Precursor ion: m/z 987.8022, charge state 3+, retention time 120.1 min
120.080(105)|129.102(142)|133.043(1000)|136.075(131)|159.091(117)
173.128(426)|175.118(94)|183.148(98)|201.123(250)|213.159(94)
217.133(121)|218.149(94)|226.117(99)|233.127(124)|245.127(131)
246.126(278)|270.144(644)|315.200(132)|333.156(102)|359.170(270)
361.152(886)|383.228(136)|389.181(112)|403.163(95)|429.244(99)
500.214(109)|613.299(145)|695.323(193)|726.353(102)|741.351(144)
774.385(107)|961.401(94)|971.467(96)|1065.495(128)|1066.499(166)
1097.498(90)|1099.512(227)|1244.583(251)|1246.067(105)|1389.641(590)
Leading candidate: SLC(+57.02)IPFNPLC(+57.02)ELQPGAMC(+57.02)VC(+57.02)GKNPAK (strong, 90%)
PTMs: carbamidomethylation on C3, carbamidomethylation on C10, carbamidomethylation on C18 and carbamidomethylation on C20; Mass error: +0.3 ppm; Intensity explained: 66%; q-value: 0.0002; Species: Mus musculus; Neutral mass: 2960.385 Da
Annotated peaks: imm F (120.08) | y1-H2O (129.10) | imm C(cam) (133.04) | a2 (173.13) | b2 (201.12) | PF-CO internal (217.13) | y2 (218.15) | QP internal (226.12) | PF internal (245.13) | y3 (315.20) | a3 (333.16) | PFN internal (359.17) | b3 (361.15) | LC(+57.02)E internal (403.16) | y4 (429.24) | PLC(+57.02)E internal (500.21) | PLC(+57.02)EL internal (613.30) | y13++ (695.32) | y7 (774.39) | y19++ (1065.50) | y22++ (1244.58) | y13 (1389.64)

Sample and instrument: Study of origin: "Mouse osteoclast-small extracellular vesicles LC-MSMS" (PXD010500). Species sampled: Mus musculus. Conditions of this sample: strain: RAW264.7; material: small extracellular vesicles from maturing osteoclasts; treatment: RANKL 100 ng/mL and M-CSF 10 ng/mL; medium: alpha-MEM with 10% FBS; extract: 100,000 g pellet, tryptic digest. Digestion was done with trypsin. Recorded on Q Exactive.